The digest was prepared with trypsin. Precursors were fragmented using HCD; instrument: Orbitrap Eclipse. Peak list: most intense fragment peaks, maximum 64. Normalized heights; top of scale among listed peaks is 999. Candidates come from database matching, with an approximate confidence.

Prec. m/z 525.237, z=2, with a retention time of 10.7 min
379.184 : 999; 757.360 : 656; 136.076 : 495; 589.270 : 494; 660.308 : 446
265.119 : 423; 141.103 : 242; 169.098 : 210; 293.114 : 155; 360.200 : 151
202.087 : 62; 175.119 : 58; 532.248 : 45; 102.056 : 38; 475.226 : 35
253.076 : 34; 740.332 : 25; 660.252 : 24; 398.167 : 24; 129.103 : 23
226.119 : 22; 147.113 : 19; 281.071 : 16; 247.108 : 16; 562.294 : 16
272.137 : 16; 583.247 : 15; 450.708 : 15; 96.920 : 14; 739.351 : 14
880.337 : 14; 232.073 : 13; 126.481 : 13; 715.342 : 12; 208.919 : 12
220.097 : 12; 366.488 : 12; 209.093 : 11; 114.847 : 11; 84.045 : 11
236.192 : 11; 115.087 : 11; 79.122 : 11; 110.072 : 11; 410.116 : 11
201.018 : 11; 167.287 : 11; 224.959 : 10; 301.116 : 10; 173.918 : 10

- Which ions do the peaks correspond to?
  175.119: y1
360.200: y3
475.226: y4
532.248: y5
589.270: y6
660.308: y7
757.360: y8
379.184: y8^2
293.114: b2
272.137: y2-NH3
739.351: y8-H2O
740.332: y8-NH3
265.119: a2
141.103: int(PA-CO)
169.098: int(PA)
226.119: int(PAG)
301.116: int(DAN)
398.167: int(PAGGD)
84.045: E-H2O immonium
102.056: E immonium
136.076: Y immonium

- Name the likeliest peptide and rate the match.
  #1 YEPAGGDANR: firm

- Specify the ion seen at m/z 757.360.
  You are looking at y8 at m/z 757.360, which corresponds to the last 8 residues (PAGGDANR), charge 1+.

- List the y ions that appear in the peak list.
  y1, y3, y4, y5, y6, y7 and y8.

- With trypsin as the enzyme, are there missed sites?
  The peptide contains none.

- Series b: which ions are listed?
  b2.